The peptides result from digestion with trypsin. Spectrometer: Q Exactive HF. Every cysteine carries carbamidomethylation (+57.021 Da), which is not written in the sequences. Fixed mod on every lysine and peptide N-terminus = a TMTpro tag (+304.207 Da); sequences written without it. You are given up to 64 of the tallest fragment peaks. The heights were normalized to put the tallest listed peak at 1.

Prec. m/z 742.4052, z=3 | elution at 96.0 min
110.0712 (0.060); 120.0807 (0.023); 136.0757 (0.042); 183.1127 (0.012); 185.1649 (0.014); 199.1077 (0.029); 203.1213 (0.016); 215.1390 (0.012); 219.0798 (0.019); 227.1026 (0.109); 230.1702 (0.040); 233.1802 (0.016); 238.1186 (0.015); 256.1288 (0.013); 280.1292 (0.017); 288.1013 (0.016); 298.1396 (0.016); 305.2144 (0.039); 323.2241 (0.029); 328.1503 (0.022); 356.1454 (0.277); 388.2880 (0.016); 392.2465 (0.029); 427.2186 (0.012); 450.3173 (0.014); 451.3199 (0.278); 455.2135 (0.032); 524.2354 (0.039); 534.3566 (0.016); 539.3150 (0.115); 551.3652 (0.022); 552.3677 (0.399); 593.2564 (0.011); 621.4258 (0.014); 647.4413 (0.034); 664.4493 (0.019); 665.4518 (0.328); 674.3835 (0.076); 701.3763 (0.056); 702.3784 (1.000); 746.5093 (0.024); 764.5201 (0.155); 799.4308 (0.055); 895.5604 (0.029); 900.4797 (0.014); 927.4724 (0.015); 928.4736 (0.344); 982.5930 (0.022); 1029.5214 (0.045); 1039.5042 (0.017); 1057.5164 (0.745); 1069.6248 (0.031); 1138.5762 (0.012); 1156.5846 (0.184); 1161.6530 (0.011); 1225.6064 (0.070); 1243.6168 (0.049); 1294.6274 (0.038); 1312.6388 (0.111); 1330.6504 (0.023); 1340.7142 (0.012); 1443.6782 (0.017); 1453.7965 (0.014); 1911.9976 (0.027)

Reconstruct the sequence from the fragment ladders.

For the precursor at m/z 742.4052 in charge state 3+, the neutral mass is 2224.194 Da.

y ladder (C-terminus first), start = water + proton (19.018):
y1 451.3199: +432.3021 = K(+304.21)
y2 552.3677: +101.0478 = T
y3 665.4518: +113.0841 = L/I
y4 764.5201: +99.0683 = V
y5 895.5604: +131.0403 = M
y6 982.5930: +87.0326 = S
y7 1069.6248: +87.0318 = S
Last y ion to whole peptide (MH+): 1155.58 = residues not identified by this step

Stepping through the b ions from the N-terminus, beginning from a proton (1.007):
b1 392.2465: +391.2392 = S with the terminal +304.21
b2 539.3150: +147.0685 = F
b3 702.3784: +163.0634 = Y
b4 799.4308: +97.0524 = P
b5 928.4736: +129.0428 = E
b6 1057.5164: +129.0428 = E
b7 1156.5846: +99.0682 = V
b8 1243.6168: +87.0322 = S
b9 1330.6504: +87.0336 = S

For the matched peptide, SFYPEEVSSMVLTK, the calculated mass is 2224.195 Da. The steps do not tell L from I, so the letters chosen there are not shown by the ladders.

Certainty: 0.99
Assignments: 120.0807 = Imm-F | 136.0757 = Imm-Y | 199.1077 = internal PE-CO | 215.1390 = internal LT | 219.0798 = internal SM | 227.1026 = internal PE | 305.2144 = tag ion | 356.1454 = internal PEE | 392.2465 = b1 | 451.3199 = y1 | 455.2135 = internal PEEV | 534.3566 = y2-H2O | 539.3150 = b2 | 552.3677 = y2 | 647.4413 = y3-H2O | 665.4518 = y3 | 674.3835 = a3 | 702.3784 = b3 | 746.5093 = y4-H2O | 764.5201 = y4 | 799.4308 = b4 | 895.5604 = y5 | 900.4797 = a5 | 928.4736 = b5 | 982.5930 = y6 | 1029.5214 = a6 | 1039.5042 = b6-H2O | 1057.5164 = b6 | 1069.6248 = y7 | 1138.5762 = b7-H2O | 1156.5846 = b7 | 1225.6064 = b8-H2O | 1243.6168 = b8 | 1312.6388 = b9-H2O | 1330.6504 = b9 | 1443.6782 = b10-H2O